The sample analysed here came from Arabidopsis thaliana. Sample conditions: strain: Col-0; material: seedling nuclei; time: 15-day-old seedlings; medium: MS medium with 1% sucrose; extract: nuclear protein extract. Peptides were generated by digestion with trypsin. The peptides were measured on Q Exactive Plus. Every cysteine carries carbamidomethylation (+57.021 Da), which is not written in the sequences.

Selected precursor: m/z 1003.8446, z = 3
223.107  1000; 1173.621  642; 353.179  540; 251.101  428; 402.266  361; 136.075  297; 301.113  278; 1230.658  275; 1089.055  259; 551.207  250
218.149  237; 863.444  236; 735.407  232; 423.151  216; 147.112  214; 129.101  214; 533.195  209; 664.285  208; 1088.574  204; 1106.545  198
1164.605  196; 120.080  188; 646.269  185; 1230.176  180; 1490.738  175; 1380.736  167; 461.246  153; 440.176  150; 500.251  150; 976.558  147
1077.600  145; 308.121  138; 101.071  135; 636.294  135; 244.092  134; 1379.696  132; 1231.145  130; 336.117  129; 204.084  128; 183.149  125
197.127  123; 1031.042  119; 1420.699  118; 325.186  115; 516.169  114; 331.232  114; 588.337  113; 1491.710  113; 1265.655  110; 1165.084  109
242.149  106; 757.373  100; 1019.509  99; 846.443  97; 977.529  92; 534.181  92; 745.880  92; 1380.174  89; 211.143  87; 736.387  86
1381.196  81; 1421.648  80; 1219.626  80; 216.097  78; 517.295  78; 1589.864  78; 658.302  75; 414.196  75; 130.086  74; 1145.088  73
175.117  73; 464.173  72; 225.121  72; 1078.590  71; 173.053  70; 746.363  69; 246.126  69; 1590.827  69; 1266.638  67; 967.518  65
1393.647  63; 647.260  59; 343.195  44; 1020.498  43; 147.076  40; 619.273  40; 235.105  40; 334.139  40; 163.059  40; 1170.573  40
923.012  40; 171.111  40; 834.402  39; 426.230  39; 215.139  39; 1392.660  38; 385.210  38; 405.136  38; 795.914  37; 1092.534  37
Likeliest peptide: SYGDQIGIDSERVPINTSTIQFADALAK (prob. 0.99)
Mods: none
Formula: C131H209N35O46
Precursor error: +1.0 ppm
Bond coverage: 23 of 27
Precursor neutral mass: 3008.512 Da
Labelled peaks: imm. Q = 101.071; imm. F = 120.080; y1-H2O = 129.101; y1-NH3 = 130.086; imm. Y = 136.075; y1 = 147.112; IG internal = 171.111; GD internal = 173.053; PI-CO internal = 183.149; VP internal = 197.127; PI internal = 211.143; TI internal = 215.139; NT internal = 216.097; y2 = 218.149; a2 = 223.107; QI internal = 242.149; DQ internal = 244.092; b2 = 251.101; GDQ internal = 301.113; b3 = 308.121; PIN internal = 325.186; y3 = 331.232; FAD internal = 334.139; YGD internal = 336.117; TIQ internal = 343.195; y4 = 402.266; b4-H2O = 405.136; GDQI internal = 414.196; b4 = 423.151; PINT internal = 426.230; YGDQ internal = 464.173; y5 = 517.295; b5-H2O = 533.195; b5-NH3 = 534.181; b5 = 551.207; y6 = 588.337; a6 = 636.294; b6-H2O = 646.269; b6-NH3 = 647.260; b6 = 664.285; y7 = 735.407; b8 = 834.402; y8-NH3 = 846.443; y8 = 863.444; y17^2 = 923.012; y9 = 976.558; y19^2 = 1031.042; y10 = 1077.600; y20^2 = 1088.574; y21^2 = 1145.088; y11 = 1164.605; y22-NH3^2 = 1165.084; y22^2 = 1173.621; y23^2 = 1230.176; y12 = 1265.655; y13 = 1379.696; y15 = 1589.864